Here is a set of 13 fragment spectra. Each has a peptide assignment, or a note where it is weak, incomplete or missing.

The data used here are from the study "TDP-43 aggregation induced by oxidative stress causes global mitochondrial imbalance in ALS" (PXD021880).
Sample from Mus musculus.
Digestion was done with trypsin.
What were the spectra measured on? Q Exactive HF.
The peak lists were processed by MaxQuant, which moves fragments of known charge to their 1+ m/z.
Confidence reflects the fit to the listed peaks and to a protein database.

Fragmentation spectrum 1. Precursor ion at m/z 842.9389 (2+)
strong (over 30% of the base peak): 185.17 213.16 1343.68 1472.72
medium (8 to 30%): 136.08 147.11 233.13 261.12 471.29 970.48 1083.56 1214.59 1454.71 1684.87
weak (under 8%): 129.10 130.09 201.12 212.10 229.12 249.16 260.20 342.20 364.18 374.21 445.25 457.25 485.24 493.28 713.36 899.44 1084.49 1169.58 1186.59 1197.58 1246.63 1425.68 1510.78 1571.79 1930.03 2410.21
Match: unassigned

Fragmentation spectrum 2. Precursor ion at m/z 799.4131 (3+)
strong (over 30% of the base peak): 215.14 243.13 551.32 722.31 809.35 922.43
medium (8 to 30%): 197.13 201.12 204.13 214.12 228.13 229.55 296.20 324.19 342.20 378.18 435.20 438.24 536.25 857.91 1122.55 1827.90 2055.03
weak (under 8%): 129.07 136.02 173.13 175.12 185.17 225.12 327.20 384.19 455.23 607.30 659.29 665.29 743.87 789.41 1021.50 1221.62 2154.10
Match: ELVNLINNHQVTVISGETGC[+71.0371]GK - very likely
Peak labels:
173.13 → internal-VT-CO
201.12 → internal-VT
204.13 → y2
214.12 → internal-VN
215.14 → a2
225.12 → b2-H2O
228.13 → internal-NL
243.13 → b2
324.19 → b3-H2O
327.20 → internal-LVN
342.20 → b3
378.18 → y3
435.20 → y4
438.24 → b4-H2O
536.25 → y5
551.32 → b5-H2O
665.29 → y6
722.31 → y7
743.87 → y14^2
809.35 → y8
857.91 → y16^2
922.43 → y9
1021.50 → y10
1122.55 → y11
1221.62 → y12
1827.90 → y17
2055.03 → y19
2154.10 → y20

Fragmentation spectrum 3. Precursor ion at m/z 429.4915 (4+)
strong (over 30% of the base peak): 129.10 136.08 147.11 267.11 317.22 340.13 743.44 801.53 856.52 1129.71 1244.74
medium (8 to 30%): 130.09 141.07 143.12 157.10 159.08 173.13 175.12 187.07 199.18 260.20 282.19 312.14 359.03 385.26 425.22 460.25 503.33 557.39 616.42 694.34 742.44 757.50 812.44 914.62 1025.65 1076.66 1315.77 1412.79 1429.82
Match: VGENADSQIK[+57.0215]LSIKR - very likely
Peak labels:
129.10 → a2
157.10 → b2
175.12 → y1
503.33 → y4
616.42 → y5
801.53 → y6
914.62 → y7
1025.65 → y8-NH3
1129.71 → y9
1244.74 → y10
1315.77 → y11
1412.79 → y12-NH3
1429.82 → y12

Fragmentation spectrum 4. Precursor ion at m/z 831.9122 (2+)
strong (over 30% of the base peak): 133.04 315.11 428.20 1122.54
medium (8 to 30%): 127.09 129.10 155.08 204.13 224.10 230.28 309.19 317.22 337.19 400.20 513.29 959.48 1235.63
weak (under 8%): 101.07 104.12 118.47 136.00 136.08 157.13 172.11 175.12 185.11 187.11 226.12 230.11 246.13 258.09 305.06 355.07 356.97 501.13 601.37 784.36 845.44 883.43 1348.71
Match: no reliable match

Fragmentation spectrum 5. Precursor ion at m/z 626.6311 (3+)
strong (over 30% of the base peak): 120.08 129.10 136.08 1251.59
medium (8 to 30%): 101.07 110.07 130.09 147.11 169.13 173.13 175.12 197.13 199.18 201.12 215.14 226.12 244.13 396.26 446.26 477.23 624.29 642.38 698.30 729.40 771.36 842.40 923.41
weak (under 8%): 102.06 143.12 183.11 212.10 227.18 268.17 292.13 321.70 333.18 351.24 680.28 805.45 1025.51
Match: HQEAMTPAGLAFFQC[+71.0371]R - toss-up
Peak labels:
101.07 → Imm-Q
102.06 → Imm-E
110.07 → Imm-H
120.08 → Imm-F
175.12 → y1
226.12 → internal-PAG
477.23 → y3
624.29 → y4
680.28 → b6-H2O
698.30 → b6
771.36 → y5
842.40 → y6
923.41 → b9

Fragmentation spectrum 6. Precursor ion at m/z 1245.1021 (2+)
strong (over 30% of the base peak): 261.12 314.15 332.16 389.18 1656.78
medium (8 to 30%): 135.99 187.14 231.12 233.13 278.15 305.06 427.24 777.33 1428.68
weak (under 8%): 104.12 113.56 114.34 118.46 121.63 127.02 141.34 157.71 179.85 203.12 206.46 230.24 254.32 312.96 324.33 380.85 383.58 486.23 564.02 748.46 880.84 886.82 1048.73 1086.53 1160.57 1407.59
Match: not identified

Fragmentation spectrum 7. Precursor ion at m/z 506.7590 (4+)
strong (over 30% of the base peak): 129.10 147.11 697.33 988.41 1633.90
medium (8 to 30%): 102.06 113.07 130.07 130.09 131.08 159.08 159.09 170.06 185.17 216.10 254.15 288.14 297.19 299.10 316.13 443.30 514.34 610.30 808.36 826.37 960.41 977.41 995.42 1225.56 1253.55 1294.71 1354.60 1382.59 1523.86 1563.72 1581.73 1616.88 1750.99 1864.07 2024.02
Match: S[+79.9663]EAAPAAPAAAPPAEKAPAKK - long shot
Peak labels:
102.06 → Imm-E
129.10 → y1-H2O
130.09 → y1-NH3
147.11 → y1
297.19 → internal-KAP
443.30 → y4
514.34 → y5
960.41 → a11
988.41 → b11
1225.56 → a14
1253.55 → b14
1354.60 → a15
1382.59 → b15
1563.72 → b17-H2O
1581.73 → b17
2024.02 → prec

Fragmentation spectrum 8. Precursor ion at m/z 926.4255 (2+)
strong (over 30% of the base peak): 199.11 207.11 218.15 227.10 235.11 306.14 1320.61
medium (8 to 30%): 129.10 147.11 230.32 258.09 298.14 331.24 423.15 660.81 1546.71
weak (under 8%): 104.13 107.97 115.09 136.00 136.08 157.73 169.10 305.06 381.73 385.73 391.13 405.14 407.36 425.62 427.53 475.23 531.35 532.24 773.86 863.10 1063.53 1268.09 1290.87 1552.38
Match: SFAPEPC[+57.0215]TDNSDSLIAK - near certain
Peak labels:
129.10 → y1-H2O
147.11 → y1
169.10 → internal-AP
199.11 → internal-PE-CO
207.11 → a2
218.15 → y2
227.10 → internal-PE
235.11 → b2
258.09 → internal-PC[+57.0215]
298.14 → internal-APE
306.14 → b3
331.24 → y3
531.35 → y5
532.24 → b5
660.81 → y12^2
773.86 → y14^2
1063.53 → y10
1320.61 → y12
1546.71 → y14

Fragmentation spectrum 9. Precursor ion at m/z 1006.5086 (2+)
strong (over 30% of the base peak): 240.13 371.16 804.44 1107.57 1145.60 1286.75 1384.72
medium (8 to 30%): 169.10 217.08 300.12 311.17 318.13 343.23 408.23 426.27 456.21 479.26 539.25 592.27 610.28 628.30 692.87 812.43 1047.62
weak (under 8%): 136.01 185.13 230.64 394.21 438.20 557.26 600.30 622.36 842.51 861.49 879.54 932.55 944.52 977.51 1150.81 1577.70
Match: SETAPAAPAAPAPVEKT[+79.9663]PVK - very likely
Peak labels:
169.10 → internal-AP
217.08 → b2
240.13 → internal-APA
300.12 → b3-H2O
311.17 → internal-APAA
318.13 → b3
343.23 → y3
371.16 → b4-H2O
408.23 → internal-PAAPA
426.27 → y4-H3PO4
479.26 → internal-PAAPAA
539.25 → b6-H2O
557.26 → b6
600.30 → a7
610.28 → b7-H2O
622.36 → internal-PAPVEK
628.30 → b7
692.87 → y13^2
812.43 → y16^2
879.54 → y8-H3PO4
977.51 → y8
1047.62 → y10-H3PO4
1145.60 → y10
1286.75 → y13-H3PO4
1384.72 → y13

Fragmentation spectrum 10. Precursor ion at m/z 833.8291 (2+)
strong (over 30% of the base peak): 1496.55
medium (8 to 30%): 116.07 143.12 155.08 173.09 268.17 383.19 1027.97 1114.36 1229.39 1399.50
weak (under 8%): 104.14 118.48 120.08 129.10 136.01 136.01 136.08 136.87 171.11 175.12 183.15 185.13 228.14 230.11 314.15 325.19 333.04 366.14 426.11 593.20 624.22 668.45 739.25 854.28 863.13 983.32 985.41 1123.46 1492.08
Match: GIPGLDMEDDEEGGGGP + a sodium ion in place of a proton (+21.982 Da) (site open) - very likely
Peak labels:
116.07 → y1
143.12 → a2
155.08 → y2-H2O
171.11 → b2
173.09 → y2
230.11 → y3
268.17 → b3
325.19 → b4
383.19 → internal-PGLD
624.22 → y7
739.25 → y8
854.28 → y9
983.32 → y10
1114.36 → y11
1229.39 → y12
1399.50 → y14
1496.55 → y15

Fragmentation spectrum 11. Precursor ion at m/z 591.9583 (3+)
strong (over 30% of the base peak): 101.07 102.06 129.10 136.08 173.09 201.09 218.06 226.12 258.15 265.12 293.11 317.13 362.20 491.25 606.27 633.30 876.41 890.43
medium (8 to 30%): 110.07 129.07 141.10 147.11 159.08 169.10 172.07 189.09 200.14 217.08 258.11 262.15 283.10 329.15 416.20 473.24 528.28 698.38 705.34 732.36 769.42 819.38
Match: AKAEQLGAEGNVDESQK - near certain
Peak labels:
101.07 → Imm-Q
102.06 → Imm-E
129.10 → y1-H2O
147.11 → y1
173.09 → y3-NH3^2
200.14 → b2
258.11 → internal-GAE
258.15 → y2-NH3
329.15 → internal-AEQ
362.20 → y3
473.24 → y4-H2O
491.25 → y4
528.28 → b5
606.27 → y5
698.38 → b7
705.34 → y6
769.42 → b8
819.38 → y7
876.41 → y8

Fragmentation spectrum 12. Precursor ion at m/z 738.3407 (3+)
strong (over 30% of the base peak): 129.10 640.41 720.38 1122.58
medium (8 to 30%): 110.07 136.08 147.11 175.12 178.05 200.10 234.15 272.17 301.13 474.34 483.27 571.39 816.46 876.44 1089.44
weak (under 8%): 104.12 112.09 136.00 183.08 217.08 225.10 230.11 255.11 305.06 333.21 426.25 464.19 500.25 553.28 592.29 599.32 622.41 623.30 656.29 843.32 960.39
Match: IDDRDSEEEGPSNQRGPGPR as its M+2 isotope - very likely
Peak labels:
112.09 → Imm-R-NH3
175.12 → y1
272.17 → y2
426.25 → y4
483.27 → y5
500.25 → b4
553.28 → y11-NH3^2
623.30 → y17^3
960.39 → b8
1089.44 → b9
1122.58 → y11

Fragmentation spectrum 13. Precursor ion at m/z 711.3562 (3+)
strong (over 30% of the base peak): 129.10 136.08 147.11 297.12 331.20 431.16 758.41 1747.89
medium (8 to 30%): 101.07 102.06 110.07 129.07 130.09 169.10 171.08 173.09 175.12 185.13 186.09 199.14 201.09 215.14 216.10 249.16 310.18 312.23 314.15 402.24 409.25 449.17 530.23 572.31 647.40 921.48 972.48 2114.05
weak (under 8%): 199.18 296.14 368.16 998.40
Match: QGQAPLNNSLHGPC[+71.0371]LEAPSK - long shot
Peak labels:
101.07 → a1
102.06 → Imm-E
110.07 → Imm-H
129.10 → y1-H2O
130.09 → y1-NH3
147.11 → y1
186.09 → b2
296.14 → b3-H2O
297.12 → b3-NH3
314.15 → b3
331.20 → y3
368.16 → b4-NH3
402.24 → y4
972.48 → y9
1747.89 → y16